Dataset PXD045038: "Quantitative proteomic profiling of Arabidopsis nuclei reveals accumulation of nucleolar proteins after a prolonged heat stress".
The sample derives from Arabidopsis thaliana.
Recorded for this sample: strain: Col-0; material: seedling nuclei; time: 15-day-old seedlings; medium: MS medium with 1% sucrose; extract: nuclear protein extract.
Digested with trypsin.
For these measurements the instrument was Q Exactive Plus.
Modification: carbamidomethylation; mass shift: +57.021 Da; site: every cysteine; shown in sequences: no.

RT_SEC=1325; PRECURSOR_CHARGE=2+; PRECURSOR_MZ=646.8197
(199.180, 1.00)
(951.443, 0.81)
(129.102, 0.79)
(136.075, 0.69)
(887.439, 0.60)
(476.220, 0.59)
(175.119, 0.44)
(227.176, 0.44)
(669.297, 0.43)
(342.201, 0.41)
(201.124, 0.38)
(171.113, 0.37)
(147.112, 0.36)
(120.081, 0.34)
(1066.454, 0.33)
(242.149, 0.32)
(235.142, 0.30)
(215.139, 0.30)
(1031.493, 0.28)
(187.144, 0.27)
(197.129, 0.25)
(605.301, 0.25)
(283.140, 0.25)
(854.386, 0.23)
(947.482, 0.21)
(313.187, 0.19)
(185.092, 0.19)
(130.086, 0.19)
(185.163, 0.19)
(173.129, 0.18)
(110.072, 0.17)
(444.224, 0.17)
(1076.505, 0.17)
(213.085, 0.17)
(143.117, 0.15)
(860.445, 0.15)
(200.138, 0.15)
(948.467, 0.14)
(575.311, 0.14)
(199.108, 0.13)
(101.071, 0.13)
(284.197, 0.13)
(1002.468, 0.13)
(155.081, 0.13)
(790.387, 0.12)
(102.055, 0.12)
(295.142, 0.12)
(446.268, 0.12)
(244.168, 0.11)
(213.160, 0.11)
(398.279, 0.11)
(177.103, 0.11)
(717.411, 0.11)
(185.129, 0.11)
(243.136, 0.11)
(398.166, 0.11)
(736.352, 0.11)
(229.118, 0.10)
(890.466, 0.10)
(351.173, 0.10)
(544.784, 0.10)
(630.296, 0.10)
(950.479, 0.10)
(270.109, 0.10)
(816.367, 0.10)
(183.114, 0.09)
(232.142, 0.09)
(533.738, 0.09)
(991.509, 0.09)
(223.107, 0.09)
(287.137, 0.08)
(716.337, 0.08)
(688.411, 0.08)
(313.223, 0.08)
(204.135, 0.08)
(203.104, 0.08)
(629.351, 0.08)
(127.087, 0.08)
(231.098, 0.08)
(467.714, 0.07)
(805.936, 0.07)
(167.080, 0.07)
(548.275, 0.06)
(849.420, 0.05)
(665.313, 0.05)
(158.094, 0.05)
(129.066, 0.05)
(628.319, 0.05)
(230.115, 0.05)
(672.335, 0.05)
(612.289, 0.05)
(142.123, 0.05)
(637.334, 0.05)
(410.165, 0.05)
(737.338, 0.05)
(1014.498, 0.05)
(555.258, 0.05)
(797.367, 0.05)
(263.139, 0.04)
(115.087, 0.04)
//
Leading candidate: ILDPGQGGGFGM[Oxidation]K - 0.99
Modified residues: oxidation on M12
Matched intensity: 44%
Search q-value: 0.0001
Neutral mass: 1291.625 Da
Peak identities: 101.071 -> immonium Q; 120.081 -> immonium F; 129.102 -> y1-H2O; 130.086 -> y1-NH3; 147.112 -> y1; 199.180 -> a2; 227.176 -> b2; 270.109 -> internal DPG; 283.140 -> internal PGQ; 342.201 -> b3; 351.173 -> y3; 398.166 -> internal DPGQ; 444.224 -> y10-CH4SO 2+; 467.714 -> y10-NH3 2+; 476.220 -> y10 2+; 533.738 -> y11 2+; 555.258 -> y5; 612.289 -> y6; 669.297 -> y7; 790.387 -> y9-CH4SO; 797.367 -> y8; 854.386 -> y9; 887.439 -> y10-CH4SO; 951.443 -> y10; 1002.468 -> y11-CH4SO; 1066.454 -> y11